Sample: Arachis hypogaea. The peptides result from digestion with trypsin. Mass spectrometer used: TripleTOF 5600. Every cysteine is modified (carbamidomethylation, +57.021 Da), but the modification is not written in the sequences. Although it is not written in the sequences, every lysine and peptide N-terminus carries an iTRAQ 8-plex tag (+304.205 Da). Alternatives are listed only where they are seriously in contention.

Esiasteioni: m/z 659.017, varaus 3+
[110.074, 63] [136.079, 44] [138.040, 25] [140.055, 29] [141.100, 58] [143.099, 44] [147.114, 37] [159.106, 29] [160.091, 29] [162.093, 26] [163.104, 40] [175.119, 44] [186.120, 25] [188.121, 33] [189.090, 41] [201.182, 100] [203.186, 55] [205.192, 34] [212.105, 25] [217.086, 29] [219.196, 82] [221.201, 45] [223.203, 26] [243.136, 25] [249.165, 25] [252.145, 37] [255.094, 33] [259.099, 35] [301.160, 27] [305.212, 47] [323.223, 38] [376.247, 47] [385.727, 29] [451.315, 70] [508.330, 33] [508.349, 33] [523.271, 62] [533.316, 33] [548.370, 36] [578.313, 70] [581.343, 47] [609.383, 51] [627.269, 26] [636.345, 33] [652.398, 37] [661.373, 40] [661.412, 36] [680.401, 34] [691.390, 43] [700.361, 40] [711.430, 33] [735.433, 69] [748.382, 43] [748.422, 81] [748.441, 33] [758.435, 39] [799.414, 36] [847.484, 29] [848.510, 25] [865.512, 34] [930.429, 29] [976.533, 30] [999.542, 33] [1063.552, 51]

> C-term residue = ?
R (arginine).

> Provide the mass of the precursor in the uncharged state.
1974.029 Da. Working: subtract the proton mass 1.00728 from the m/z, then multiply by 3.

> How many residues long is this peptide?
It has 16 residues.

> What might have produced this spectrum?
ASDLGVESIVIGM[+15.9949]AHR
Estimated probability: 0.99

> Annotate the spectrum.
748.422 [b5], 578.313 [b3], 523.271 [y5-CH4SO], 1063.552 [b8], 305.212 [whole tag], 376.247 [b1], 175.119 [y1], 691.390 [b4], 748.382 [y14-NH3++], 700.361 [y6], 799.414 [y7], 999.542 [y9], 976.533 [b7], 847.484 [b6], 848.510 [y8-CH4SO]

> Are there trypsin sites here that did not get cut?
None were missed.

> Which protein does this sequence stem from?
2-oxoglutarate dehydrogenase, mitochondrial (Ahy_A04g017206, A0A445DAD3), residues 291 to 306.

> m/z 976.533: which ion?
The ion b7 accounts for m/z 976.533: the first 7 residues (ASDLGVE), charge 1+.